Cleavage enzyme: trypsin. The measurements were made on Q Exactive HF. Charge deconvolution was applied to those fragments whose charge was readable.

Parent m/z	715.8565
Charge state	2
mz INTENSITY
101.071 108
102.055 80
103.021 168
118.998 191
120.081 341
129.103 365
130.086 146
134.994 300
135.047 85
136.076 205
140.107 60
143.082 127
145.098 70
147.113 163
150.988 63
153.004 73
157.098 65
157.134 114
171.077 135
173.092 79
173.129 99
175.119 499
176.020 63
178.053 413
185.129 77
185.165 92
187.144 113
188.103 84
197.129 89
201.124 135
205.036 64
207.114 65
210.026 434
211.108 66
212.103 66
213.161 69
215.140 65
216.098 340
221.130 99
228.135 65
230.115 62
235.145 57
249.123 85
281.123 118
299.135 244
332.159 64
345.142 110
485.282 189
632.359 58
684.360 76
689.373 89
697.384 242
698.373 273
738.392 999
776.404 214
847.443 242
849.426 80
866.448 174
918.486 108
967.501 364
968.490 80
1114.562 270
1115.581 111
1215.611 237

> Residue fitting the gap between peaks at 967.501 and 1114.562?
The distance between the peaks is 147.061, which fits the residue mass of phenylalanine (F), 147.068.

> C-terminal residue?
Arginine, symbol R.

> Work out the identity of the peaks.
175.12: y1 +R
738.39: y6
866.45: y7 +Q
967.50: y8 +T
1114.56: y9 +F
1215.61: y10 +T
216.10: b2 +NT
849.43: y7-NH3
299.14: b3-H2O
188.10: a2
101.07: Imm-Q
120.08: Imm-F

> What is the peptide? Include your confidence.
NTTFTQPFFTAR (prob. 99%)